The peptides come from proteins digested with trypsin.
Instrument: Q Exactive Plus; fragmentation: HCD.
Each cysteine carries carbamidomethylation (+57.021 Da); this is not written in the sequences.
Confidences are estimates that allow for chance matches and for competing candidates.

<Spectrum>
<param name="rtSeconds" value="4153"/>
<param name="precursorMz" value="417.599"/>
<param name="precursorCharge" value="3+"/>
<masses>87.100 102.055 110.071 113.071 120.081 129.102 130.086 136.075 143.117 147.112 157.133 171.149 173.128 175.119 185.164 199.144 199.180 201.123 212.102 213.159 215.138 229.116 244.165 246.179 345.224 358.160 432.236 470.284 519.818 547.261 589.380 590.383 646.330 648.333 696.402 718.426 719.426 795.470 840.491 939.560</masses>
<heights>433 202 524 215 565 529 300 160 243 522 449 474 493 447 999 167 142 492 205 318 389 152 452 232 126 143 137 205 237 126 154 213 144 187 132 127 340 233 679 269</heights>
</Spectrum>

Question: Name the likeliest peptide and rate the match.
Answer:
* VIVVTIRPEPK [confident, 99%]

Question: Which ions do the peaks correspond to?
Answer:
m/z 102.055: imm E
m/z 129.102: y(1)-H2O
m/z 130.086: y(1)-NH3
m/z 147.112: y(1)
m/z 185.164: a(2)
m/z 213.159: b(2)
m/z 244.165: y(2)
m/z 470.284: y(8)^2
m/z 519.818: y(9)^2
m/z 840.491: y(7)
m/z 939.560: y(8)

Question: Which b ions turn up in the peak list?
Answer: b2.